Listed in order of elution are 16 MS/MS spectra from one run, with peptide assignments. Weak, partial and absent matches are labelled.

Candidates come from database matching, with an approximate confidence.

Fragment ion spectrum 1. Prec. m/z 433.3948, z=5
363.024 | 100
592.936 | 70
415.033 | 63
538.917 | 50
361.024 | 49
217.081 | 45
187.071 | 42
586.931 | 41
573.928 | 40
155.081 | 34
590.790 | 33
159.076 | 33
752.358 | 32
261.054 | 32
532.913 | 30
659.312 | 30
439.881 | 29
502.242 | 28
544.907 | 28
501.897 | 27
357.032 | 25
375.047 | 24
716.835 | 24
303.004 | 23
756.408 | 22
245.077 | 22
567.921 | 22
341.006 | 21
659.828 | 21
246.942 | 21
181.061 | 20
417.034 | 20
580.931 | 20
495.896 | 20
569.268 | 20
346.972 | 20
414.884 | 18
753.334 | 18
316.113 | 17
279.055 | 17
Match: ADEAGSEADHEGTHSTKRGHA
Assignment confidence: 0.90
Peak labels:
mz,ion
756.408,y7
590.790,y11²⁺
659.312,y12²⁺
439.881,y12³⁺
716.835,y13²⁺
752.358,y14²⁺
501.897,y14³⁺
573.928,y16³⁺
592.936,y17³⁺
187.071,b2
316.113,b3
159.076,a2

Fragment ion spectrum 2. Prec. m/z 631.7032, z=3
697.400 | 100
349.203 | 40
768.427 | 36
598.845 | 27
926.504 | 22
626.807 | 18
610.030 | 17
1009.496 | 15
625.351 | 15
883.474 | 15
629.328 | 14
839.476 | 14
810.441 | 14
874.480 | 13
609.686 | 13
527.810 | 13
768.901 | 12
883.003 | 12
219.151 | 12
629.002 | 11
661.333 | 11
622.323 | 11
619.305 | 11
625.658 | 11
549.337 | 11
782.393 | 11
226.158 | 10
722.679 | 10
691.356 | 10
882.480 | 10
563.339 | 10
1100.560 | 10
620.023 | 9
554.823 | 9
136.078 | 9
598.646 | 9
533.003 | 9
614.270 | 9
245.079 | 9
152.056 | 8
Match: KPKKPLTSSSAAPQRPIS
Assignment confidence: 0.90
Peak labels:
mz,ion
697.400,y6
349.203,y6²⁺
768.427,y7
839.476,y8
926.504,y9
1100.560,y11
883.003,y17²⁺
226.158,b2
527.810,b10²⁺
563.339,b11²⁺
598.845,b12²⁺
874.480,y17-NH3²⁺
554.823,b11-NH3²⁺

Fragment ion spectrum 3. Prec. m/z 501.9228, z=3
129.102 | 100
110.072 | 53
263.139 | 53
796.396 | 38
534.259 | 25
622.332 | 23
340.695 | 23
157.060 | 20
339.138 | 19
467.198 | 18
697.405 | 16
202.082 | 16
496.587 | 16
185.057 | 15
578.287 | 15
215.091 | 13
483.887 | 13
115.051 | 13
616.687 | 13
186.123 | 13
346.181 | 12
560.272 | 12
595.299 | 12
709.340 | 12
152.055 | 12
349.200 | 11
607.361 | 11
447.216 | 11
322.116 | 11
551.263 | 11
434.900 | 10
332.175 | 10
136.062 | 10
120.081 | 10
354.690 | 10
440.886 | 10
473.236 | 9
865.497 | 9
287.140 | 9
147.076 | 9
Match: SNHQKISSGKSSPF
Assignment confidence: 0.99
Peak labels:
mz,ion
263.139,y2
622.332,y6
709.340,y7
796.396,y8
434.900,y12³⁺
202.082,b2
339.138,b3
467.198,b4
595.299,b5
354.690,b6²⁺
185.057,b2-NH3
322.116,b3-NH3
346.181,b6-NH3²⁺
186.123,int GK
110.072,immonium H
120.081,immonium F

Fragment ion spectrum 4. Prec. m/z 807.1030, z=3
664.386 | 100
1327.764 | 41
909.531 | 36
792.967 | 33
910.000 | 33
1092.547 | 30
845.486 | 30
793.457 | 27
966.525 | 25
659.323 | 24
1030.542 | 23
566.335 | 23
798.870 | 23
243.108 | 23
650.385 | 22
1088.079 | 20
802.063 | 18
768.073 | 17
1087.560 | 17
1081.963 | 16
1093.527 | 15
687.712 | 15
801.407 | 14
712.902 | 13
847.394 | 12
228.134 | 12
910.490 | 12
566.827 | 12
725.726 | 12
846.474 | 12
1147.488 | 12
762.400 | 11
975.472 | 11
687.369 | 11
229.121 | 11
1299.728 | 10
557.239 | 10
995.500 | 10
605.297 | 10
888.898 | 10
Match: KPRVQEKQHPVPPPAQNQNQV
Assignment confidence: 0.90
Peak labels:
mz,ion
995.500,y9
1092.547,y10
1327.764,b11
664.386,b11²⁺
712.902,b12²⁺
845.486,b15²⁺
966.525,b17²⁺
1030.542,b18²⁺
228.134,y2-H2O
229.121,y2-NH3

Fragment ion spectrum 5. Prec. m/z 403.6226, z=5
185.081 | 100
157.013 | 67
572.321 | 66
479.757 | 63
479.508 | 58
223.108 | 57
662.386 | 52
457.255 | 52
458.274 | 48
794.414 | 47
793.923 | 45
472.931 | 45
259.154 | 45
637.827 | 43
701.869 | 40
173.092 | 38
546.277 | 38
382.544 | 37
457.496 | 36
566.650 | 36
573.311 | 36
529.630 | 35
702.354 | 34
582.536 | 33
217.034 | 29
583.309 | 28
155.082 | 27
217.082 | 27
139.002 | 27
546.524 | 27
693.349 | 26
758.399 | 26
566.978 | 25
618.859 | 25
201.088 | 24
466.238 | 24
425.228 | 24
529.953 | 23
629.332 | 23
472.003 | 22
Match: VAEKALQEYRKKHREE
Assignment confidence: 0.90
Peak labels:
mz,ion
573.311,y8²⁺
382.544,y8³⁺
637.827,y9²⁺
701.869,y10²⁺
758.399,y11²⁺
793.923,y12²⁺
572.321,y13³⁺
629.332,y9-NH3²⁺
693.349,y10-NH3²⁺

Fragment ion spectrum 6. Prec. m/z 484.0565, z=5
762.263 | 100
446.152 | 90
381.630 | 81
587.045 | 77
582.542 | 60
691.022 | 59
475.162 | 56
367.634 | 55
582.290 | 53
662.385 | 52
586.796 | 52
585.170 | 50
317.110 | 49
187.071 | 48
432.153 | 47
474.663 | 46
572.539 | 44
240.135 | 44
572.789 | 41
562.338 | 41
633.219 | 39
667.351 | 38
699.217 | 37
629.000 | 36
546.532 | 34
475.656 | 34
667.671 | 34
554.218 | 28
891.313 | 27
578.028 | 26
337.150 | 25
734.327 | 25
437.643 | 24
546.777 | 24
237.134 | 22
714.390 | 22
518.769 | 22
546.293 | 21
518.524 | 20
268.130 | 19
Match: HVSDDMKTHKNPALKAQSGPVR
Assignment confidence: 0.60
Peak labels:
mz,ion
714.390,y7
562.338,y11²⁺
237.134,b2
554.218,b5

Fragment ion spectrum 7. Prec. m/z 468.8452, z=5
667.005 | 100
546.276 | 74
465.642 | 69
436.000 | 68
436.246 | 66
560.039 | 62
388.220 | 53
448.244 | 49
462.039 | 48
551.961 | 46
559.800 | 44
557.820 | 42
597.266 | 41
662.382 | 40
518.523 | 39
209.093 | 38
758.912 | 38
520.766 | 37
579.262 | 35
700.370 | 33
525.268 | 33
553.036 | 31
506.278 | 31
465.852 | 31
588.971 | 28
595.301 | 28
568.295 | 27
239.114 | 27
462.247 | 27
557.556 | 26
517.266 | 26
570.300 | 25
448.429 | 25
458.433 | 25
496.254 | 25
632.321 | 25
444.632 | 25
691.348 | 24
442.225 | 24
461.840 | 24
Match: NKVSEEHDVLRKKEMESGPK
Assignment confidence: 0.90
Peak labels:
mz,ion
388.220,y4
517.266,y5
758.912,y13²⁺
506.278,y13³⁺
551.961,y14³⁺
667.005,y17³⁺

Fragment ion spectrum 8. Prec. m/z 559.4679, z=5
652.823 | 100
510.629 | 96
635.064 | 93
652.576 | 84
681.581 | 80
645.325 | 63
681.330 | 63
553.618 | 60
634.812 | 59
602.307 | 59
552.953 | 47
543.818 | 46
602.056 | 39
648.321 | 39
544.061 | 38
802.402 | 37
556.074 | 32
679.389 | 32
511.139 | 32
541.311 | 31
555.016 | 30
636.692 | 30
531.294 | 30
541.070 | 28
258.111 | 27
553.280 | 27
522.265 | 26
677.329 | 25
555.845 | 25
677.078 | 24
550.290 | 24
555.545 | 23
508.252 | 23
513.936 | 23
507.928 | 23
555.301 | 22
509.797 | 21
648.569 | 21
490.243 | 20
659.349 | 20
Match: ADAMAKDRSEEERTTEAEKNERVQ
Assignment confidence: 0.90
Peak labels:
mz,ion
531.294,y4
602.307,y10²⁺
652.823,y11²⁺
802.402,y20³⁺
258.111,b3
556.074,p-NH3⁵⁺

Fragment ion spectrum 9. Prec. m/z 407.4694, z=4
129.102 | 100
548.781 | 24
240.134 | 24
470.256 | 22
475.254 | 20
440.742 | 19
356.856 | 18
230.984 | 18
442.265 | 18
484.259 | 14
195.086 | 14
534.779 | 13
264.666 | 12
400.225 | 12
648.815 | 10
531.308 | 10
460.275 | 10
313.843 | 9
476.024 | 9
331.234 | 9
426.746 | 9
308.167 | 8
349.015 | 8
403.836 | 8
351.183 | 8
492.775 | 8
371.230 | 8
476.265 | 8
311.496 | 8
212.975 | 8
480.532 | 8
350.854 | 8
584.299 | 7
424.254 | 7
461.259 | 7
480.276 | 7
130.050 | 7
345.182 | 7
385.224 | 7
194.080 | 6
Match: [-17.0265]-QERKRAQSEAEKLA
Assignment confidence: 0.90
Peak labels:
mz,ion
331.234,y3
460.275,y4
531.308,y5
440.742,b7²⁺
484.259,b8²⁺
548.781,b9²⁺
584.299,b10²⁺
648.815,b11²⁺
442.265,y4-H2O
475.254,b8-H2O²⁺
371.230,int EKL

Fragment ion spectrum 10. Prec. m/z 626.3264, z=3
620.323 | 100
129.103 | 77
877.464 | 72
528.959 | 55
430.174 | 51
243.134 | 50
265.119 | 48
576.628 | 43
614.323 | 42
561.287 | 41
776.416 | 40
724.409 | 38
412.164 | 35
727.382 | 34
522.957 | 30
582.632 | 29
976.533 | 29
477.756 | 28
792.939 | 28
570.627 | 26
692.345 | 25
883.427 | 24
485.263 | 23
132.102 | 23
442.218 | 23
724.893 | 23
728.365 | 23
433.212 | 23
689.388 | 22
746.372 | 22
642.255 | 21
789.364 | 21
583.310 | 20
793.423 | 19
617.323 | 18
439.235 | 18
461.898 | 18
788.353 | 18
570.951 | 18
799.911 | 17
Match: EYHTEKLVTSKGDKEL
Assignment confidence: 0.99
Peak labels:
mz,ion
132.102,y1
561.287,y5
689.388,y6
776.416,y7
877.464,y8
439.235,y8²⁺
976.533,y9
724.409,y13²⁺
792.939,y14²⁺
528.959,y14³⁺
583.310,y15³⁺
430.174,b3
788.353,b6
243.134,y2-H2O
412.164,b3-H2O
642.255,b5-H2O
883.427,b7-H2O
442.218,b7-H2O²⁺
799.911,b14-H2O²⁺
265.119,a2
620.323,p-H2O³⁺

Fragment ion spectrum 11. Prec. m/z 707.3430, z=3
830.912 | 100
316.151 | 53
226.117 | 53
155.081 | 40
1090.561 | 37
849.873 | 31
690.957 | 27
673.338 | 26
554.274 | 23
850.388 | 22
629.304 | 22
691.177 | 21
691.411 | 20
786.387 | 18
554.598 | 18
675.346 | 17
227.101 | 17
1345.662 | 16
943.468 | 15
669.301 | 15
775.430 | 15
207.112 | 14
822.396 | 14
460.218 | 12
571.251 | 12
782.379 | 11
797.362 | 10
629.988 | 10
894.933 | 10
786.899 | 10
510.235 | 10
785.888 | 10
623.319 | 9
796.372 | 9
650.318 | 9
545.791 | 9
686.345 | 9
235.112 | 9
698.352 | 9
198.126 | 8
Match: FSPGAPGGSGSQPNQKLGHPEA
Assignment confidence: 0.90
Peak labels:
mz,ion
316.151,y3
510.235,y5
623.319,y6
1090.561,y10
545.791,y10²⁺
782.379,y16²⁺
830.912,y17²⁺
894.933,y19²⁺
943.468,y20²⁺
235.112,b2
460.218,b5
1345.662,y13-NH3
673.338,y13-NH3²⁺
822.396,y17-NH3²⁺
797.362,b10-H2O
207.112,a2
155.081,int PG

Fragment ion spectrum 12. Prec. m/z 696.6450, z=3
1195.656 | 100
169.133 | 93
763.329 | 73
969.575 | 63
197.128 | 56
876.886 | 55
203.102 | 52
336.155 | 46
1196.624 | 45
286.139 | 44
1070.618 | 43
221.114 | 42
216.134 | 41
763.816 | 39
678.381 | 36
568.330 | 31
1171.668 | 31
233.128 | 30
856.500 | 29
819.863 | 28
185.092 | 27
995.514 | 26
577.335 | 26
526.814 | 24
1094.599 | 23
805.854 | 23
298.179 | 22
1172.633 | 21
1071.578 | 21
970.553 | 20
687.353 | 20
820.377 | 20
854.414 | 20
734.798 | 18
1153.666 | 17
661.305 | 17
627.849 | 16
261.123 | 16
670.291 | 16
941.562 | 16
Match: SGGPGNHPHGPDASAEGLNPYG
Assignment confidence: 0.60
Peak labels:
mz,ion
336.155,y3
820.377,y8
670.291,b15²⁺
763.329,b17²⁺
819.863,b18²⁺
876.886,b19²⁺

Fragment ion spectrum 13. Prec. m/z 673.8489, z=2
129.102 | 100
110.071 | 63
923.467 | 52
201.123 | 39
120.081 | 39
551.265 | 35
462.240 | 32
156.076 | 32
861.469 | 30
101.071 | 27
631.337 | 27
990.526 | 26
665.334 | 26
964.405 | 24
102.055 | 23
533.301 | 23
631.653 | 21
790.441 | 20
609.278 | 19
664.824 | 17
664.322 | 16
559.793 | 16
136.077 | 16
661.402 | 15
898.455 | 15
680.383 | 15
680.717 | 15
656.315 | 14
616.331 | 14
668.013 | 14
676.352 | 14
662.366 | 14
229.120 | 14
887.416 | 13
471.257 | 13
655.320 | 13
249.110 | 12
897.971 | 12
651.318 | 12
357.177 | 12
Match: DLQEAEKTIGRS
Assignment confidence: 0.99
Peak labels:
mz,ion
533.301,y5
661.402,y6
790.441,y7
861.469,y8
990.526,y9
559.793,y10²⁺
616.331,y11²⁺
229.120,b2
357.177,b3
201.123,a2
665.334,p-NH3²⁺
101.071,immonium Q
102.055,immonium E

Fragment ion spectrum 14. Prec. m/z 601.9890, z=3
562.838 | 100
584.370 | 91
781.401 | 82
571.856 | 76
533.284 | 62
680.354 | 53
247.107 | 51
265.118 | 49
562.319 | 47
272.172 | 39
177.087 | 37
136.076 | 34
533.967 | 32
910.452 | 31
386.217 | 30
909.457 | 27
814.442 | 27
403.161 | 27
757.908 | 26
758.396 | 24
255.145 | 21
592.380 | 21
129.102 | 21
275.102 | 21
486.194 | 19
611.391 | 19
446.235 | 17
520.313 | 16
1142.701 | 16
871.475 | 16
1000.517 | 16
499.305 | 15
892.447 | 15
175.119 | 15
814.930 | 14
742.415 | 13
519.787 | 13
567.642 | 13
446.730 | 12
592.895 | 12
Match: LVRELMEEKKEEITG
Assignment confidence: 0.90
Peak labels:
mz,ion
177.087,y2
611.391,b5
871.475,b7
1000.517,b8
757.908,b12²⁺
814.442,b13²⁺

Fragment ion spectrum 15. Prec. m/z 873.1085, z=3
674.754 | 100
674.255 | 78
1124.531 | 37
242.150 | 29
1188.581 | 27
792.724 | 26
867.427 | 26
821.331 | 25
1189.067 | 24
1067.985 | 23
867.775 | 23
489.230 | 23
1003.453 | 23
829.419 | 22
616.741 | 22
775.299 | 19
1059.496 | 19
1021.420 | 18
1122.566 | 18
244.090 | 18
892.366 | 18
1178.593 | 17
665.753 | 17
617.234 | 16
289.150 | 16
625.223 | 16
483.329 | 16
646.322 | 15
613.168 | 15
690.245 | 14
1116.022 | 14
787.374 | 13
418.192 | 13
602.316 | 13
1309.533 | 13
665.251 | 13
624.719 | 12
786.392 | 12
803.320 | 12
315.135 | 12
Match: LQKLEEAEKAADESERGMKVIEN
Assignment confidence: 0.60
Peak labels:
mz,ion
646.322,y11²⁺
1003.453,y18²⁺
1067.985,y19²⁺
1124.531,y20²⁺
1188.581,y21²⁺
792.724,y21³⁺
242.150,b2
483.329,b4
1178.593,b21²⁺
244.090,y2-H2O
1059.496,y19-NH3²⁺
1116.022,y20-NH3²⁺
867.427,p-NH3³⁺

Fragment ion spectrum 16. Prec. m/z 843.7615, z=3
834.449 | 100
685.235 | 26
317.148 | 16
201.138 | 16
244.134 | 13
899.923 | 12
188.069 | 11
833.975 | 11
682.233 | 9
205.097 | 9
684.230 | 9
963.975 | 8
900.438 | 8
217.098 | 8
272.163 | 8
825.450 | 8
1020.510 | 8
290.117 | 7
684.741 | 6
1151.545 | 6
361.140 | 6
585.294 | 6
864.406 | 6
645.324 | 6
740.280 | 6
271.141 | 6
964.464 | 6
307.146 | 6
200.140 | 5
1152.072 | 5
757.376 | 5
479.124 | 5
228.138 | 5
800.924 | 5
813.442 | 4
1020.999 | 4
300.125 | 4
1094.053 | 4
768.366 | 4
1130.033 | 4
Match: NLDFLKAVDTNRASVGQDSPEPR
Assignment confidence: 0.90
Peak labels:
mz,ion
585.294,y5
757.376,y14²⁺
864.406,y16²⁺
899.923,y17²⁺
963.975,y18²⁺
1020.510,y19²⁺
1094.053,y20²⁺
1151.545,y21²⁺
228.138,b2
964.464,b18-NH3²⁺
200.140,a2

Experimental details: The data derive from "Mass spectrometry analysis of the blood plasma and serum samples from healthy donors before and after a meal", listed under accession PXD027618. Species of origin: Homo sapiens. Conditions of this sample: material: blood serum; clinical group: healthy; extract: endogenous peptides (below 10 kDa ultrafiltrate, C18 desalted). The analysis was done without digesting the sample with a protease. The instrument in this experiment was Q Exactive HF.